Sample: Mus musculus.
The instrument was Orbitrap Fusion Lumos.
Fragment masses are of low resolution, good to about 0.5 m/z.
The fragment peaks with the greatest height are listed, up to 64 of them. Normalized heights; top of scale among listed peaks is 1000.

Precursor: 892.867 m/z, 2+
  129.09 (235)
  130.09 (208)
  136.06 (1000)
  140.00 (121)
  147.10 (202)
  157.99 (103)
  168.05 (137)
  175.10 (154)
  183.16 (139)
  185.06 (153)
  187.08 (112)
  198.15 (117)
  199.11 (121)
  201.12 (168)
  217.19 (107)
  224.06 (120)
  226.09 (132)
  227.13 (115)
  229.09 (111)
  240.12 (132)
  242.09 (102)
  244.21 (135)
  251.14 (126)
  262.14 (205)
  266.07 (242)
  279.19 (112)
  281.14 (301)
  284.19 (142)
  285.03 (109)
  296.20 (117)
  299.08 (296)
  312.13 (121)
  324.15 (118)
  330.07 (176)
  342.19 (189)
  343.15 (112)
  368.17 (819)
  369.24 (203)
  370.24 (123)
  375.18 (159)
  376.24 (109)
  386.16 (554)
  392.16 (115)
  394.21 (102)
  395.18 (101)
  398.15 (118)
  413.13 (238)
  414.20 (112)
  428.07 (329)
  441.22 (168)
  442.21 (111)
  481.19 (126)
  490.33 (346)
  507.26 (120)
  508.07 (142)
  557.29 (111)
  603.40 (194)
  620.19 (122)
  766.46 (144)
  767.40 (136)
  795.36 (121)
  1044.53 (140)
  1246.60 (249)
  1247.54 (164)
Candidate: AS(+79.97)GSGVSDYDYLDLDK, low; else ASGS(+79.97)GVSDYDYLDLDK, very low; else ASGSGVS(+79.97)DYDYLDLDK, very low
Positional isomers that this scan does not fully resolve.
Source protein: E3 ubiquitin-protein ligase TRIM9 (Trim9, Q8C7M3)
Residues: 52-67
Species: Mus musculus
Fragment ions (first sequence): y1-H2O (129.09), immonium Y (136.06), y1 (147.10), b3-H3PO4 (198.15), y2-H2O (244.21), y2 (262.14), b3 (296.20), b5-H3PO4 (342.19), y3 (375.18), b6-H3PO4 (441.22), y4 (490.33), y5 (603.40), y6 (766.46), y8 (1044.53), y10 (1246.60), y10 isotope (1247.54)